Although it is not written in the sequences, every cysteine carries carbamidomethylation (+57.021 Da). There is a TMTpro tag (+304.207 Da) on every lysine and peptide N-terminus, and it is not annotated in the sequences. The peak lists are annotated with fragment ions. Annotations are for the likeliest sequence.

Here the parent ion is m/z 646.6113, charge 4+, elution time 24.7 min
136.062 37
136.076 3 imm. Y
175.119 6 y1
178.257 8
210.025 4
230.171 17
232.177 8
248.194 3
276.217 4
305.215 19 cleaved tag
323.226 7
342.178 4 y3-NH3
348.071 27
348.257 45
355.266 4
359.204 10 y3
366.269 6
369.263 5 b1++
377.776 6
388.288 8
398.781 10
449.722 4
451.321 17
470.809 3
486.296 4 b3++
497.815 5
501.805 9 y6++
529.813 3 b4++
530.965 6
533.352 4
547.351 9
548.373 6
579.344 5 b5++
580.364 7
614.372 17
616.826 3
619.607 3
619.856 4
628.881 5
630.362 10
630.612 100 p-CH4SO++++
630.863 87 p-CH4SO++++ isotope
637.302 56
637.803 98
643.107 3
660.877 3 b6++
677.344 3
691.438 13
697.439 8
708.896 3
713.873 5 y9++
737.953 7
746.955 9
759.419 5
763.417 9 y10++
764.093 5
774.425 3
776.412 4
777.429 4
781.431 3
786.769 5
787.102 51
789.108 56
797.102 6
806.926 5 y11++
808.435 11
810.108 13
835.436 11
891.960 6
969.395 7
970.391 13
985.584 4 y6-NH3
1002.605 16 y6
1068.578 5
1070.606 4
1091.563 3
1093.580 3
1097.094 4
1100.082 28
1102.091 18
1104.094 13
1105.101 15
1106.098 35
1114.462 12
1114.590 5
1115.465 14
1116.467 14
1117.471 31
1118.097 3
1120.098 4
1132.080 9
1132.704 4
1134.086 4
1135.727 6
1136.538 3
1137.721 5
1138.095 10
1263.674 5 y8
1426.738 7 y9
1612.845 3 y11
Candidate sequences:
- KSM[Oxidation]SVYCTPNKPSR: very likely
PTMs: oxidation on M3
Elemental formula: C93[13C]21H190N24[15N]6O32S2
Calculated mass: 2582.4130 Da
Precursor mass error: +1.2 ppm
Bond coverage: 8 of 13
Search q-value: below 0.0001
Protein's organism: Mus musculus
Neutral mass: 2582.416 Da
Order taken from the database: S2-M3, C7-T8, P9-K11, P12-S13

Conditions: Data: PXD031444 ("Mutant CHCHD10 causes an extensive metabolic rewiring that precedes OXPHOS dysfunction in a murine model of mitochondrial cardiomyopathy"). The material is from Mus musculus. Sample conditions: material: heart. The proteins were cleaved with trypsin. Setup: Orbitrap Fusion Lumos, HCD.